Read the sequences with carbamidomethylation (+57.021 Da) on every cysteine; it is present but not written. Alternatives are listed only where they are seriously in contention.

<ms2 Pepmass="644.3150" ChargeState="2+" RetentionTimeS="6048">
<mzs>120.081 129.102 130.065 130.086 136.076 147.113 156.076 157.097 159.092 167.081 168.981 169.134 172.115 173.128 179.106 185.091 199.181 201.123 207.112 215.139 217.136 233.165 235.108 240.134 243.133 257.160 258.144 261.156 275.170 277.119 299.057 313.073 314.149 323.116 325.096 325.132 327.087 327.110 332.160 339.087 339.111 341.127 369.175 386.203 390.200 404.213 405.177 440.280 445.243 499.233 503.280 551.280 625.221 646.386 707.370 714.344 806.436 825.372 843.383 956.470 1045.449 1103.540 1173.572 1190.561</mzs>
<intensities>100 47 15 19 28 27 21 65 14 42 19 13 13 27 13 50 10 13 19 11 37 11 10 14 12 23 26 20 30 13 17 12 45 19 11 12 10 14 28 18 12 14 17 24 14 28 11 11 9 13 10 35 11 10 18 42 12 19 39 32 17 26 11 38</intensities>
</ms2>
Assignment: PSFLEYFEQK
Confidence: secure
Explained intensity: 64%; Bond coverage: 9 of 9; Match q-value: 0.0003; From protein: Serine/threonine-protein kinase 4 (STK4, Q13043); Position in protein: 393-402
Fragment assignments: imm. F 120.081, y1-H2O 129.102, y1-NH3 130.086, imm. Y 136.076, y1 147.113, a2 157.097, b2-H2O 167.081, b2 185.091, int(SF-CO) 207.112, int(LE-CO) 215.139, int(SF) 235.108, int(LE) 243.133, y2-H2O 257.160, y2-NH3 258.144, y2 275.170, int(FE) 277.119, b3-H2O 314.149, b3 332.160, y3-H2O 386.203, int(FLE) 390.200, y3 404.213, int(FEQ) 405.177, b4 445.243, y4 551.280, y5 714.344, y6-H2O 825.372, y6 843.383, y7 956.470, y8 1103.540, y9 1190.561

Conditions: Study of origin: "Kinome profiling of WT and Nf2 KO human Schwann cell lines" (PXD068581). The biological source of the sample is Homo sapiens. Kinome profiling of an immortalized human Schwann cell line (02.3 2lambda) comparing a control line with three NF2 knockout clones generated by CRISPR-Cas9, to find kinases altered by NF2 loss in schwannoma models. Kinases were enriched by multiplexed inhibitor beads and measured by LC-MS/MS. Cell lysates (1 mg protein) enriched on multiplexed kinase inhibitor beads (MIB), eluted, reduced, alkylated, trypsin digested, desalted; nanoLC C18 120-min gradient, Orbitrap data-dependent HCD MS/MS. Sample details: strain: hTERT ipn02.3 2lambda Schwann cell line; material: cultured Schwann cells; genotype: NF2 knockout; clone: NF2 knockout clone 3; medium: DMEM with 10% fetal bovine serum; extract: multiplexed kinase inhibitor bead (MIB) enrichment. Proteolysis: trypsin. Fragment spectra were generated by HCD and measured on Q Exactive HF.